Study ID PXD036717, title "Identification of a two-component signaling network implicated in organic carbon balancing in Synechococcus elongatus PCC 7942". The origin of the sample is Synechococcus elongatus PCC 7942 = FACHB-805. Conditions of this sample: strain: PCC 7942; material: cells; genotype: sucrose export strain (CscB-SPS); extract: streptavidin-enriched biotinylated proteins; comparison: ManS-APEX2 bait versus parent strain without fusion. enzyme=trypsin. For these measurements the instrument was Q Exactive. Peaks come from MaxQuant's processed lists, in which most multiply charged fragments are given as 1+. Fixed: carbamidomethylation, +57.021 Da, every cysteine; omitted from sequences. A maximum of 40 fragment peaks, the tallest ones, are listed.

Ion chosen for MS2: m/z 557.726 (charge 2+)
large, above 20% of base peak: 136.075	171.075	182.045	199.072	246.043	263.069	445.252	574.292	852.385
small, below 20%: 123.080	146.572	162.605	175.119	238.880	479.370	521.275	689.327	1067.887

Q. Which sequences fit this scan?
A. DM[Oxidation]YDEGVNR
Assignment confidence: very strong

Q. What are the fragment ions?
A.
y7	852.385
y5	574.292
b2	263.069
imm Y	136.075
b2-CH4SO	199.072
y4	445.252
y6	689.327
y1	175.119

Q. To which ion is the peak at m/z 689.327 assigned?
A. Ion: y6. m/z: 689.327. Corresponds to the last 6 residues (DEGVNR), charge 1+.

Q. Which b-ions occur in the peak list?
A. b2.

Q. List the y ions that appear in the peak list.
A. y1, y4, y5, y6 and y7.

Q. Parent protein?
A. Ribonuclease, Rne/Rng family (Synpcc7942_0878, Q31PW1), residues 265 to 273 (shared; other genes: 1).